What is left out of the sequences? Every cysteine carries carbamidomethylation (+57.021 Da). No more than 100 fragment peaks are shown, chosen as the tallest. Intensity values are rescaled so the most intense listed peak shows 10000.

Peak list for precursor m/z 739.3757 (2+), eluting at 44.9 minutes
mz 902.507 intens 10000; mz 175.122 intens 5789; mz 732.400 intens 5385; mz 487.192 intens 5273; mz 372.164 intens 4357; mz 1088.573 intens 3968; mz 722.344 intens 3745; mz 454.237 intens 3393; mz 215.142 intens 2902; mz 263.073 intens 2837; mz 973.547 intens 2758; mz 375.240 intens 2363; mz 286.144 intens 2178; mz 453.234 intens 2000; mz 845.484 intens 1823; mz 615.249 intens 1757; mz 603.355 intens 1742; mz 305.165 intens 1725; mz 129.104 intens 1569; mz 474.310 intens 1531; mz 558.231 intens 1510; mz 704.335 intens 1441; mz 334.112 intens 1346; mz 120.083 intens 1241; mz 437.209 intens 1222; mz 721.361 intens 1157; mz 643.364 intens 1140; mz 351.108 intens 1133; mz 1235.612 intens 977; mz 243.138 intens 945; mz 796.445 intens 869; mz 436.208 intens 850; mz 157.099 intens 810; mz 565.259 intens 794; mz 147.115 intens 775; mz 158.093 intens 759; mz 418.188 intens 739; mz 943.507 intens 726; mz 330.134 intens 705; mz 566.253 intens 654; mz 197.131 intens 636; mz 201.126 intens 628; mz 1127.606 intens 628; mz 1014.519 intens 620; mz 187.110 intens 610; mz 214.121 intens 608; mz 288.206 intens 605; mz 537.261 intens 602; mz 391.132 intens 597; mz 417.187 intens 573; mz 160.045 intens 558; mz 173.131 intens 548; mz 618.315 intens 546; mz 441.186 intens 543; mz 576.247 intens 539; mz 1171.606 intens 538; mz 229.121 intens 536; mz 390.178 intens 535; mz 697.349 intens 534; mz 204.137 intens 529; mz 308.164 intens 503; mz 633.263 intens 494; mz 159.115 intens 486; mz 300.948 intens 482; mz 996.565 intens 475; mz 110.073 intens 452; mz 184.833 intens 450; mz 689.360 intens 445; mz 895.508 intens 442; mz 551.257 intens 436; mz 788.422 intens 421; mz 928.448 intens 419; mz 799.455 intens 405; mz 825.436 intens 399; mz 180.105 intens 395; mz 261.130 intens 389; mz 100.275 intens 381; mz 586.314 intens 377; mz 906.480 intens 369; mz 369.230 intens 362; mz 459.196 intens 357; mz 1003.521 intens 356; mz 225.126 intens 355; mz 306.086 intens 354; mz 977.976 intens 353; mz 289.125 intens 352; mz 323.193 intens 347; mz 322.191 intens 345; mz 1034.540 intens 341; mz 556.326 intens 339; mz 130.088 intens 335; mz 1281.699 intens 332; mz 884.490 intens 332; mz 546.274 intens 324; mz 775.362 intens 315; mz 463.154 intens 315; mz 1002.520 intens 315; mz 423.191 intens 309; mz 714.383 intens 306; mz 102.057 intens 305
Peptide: EIM(+15.99)DAGIEEVSIR
Match probability: 0.99
Formula: C61H104N16O24S
Calculated monoisotopic mass: 1476.7130 Da
Error: +16.1 ppm
Intensity explained: 59%
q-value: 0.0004
Protein match: DNA-directed RNA polymerase subunit beta' (rpoC, A0A2R7ZTM7)
Location: 875-887
Taxon: Carnobacterium divergens
Precursor neutral mass: 1476.737 Da
Matched peaks:
- y8, 902.507
- y1, 175.122
- y6, 732.400
- b4-H2O, 487.192
- b3-H2O, 372.164
- y10, 1088.573
- a2, 215.142
- int M(+15.99)D, 263.073
- y9, 973.547
- y3, 375.240
- y7, 845.484
- b6-H2O, 615.249
- y5, 603.355
- y4, 474.310
- b5-H2O, 558.231
- int M(+15.99)DA, 334.112
- y11, 1235.612
- b2, 243.138
- y1-NH3, 158.093
- int SI, 201.126
- int VS, 187.110
- y2, 288.206
- int M(+15.99)DAG, 391.132
- int SI-CO, 173.131
- y11++, 618.315
- b5, 576.247
- y11-CH4SO, 1171.606
- int EV, 229.121
- b3, 390.178
- b6, 633.263
- int VS-CO, 159.115
- int IM(+15.99), 261.130
- y11-CH4SO++, 586.314
- b2-H2O, 225.126
- y8-H2O, 884.490
- y6-H2O, 714.383
- a1, 102.057

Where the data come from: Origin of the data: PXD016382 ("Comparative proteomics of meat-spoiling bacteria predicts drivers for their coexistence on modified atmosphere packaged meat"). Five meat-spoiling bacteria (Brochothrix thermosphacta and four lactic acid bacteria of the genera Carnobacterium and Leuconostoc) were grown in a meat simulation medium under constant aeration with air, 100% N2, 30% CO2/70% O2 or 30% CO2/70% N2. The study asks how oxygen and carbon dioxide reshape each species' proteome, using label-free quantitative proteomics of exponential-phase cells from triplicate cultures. Sample conditions: material: bacterial cells; medium: meat simulation medium; time: exponential growth phase. Peptides were generated by digestion with trypsin. The instrument was Q Exactive HF-X, and the fragmentation method was HCD.